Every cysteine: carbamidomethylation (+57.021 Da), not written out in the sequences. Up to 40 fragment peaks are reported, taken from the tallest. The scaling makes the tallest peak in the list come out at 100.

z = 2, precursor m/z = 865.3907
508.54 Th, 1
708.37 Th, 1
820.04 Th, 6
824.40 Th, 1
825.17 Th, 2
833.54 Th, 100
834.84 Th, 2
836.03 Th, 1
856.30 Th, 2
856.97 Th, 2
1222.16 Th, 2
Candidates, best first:
1. M(ox)AFNEQEAREGFER - 60%
Observed mass: 1728.767 Da

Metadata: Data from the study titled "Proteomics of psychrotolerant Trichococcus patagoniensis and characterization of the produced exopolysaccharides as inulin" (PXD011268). The sample under study is from Trichococcus patagoniensis. Sample details: strain: DSM 18806T; material: cells; treatment: growth at 0 °C; extract: French press lysate, in-gel tryptic digest; fraction: gel slice a. The protease used was trypsin. The spectra come from LTQ Orbitrap, and fragmentation was by CID. Fragment tolerance: 0.5 m/z.